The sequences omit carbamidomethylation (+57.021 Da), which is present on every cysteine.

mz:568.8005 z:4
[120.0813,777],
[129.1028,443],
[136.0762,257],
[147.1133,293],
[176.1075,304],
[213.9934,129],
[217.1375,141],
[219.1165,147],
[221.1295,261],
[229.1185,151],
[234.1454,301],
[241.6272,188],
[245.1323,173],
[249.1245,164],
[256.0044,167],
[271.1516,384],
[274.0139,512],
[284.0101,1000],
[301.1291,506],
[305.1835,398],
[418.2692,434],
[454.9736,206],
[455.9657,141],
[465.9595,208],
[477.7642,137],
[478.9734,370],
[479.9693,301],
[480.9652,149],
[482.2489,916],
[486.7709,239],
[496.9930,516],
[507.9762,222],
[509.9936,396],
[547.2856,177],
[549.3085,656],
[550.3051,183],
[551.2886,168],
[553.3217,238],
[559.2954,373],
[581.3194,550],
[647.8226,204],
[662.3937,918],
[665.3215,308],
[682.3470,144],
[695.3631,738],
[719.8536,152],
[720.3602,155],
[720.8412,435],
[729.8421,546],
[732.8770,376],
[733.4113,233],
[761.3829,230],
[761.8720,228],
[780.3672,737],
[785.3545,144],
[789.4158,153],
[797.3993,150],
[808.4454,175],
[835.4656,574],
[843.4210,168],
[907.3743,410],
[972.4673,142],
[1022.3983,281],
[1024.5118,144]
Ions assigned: 147.11 y1, 234.15 y2, 305.18 y3, 418.27 y4, 549.31 y5, 662.39 y6, 682.35 y13++, 732.88 y14++, 789.42 y15++, 271.15 b2, 482.25 b4, 241.63 b4++, 581.32 b5, 695.36 b6, 808.45 b7, 1024.51 b9, 719.85 b13++, 129.10 y1-H2O, 761.38 b14-H2O++, 761.87 b14-NH3++, 797.40 b15-NH3++, 553.32 a5, 720.36 b13++ isotope
Leading candidate: RNPNVNLTDKDGNTALMIASK [secure]
PTMs: none
Elemental formula: C94H162N30O33S
Calculated monoisotopic mass: 2271.1641 Da
Mass error: +3.9 ppm
Bond coverage: 14 of 20
Measured neutral mass: 2271.173 Da
Residues whose order the peaks leave open: R1-N2, P3-N4, K10-N13, T14-A15

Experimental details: The specimen is from Homo sapiens. Digest: trypsin. The technique used to fragment the peptides was HCD.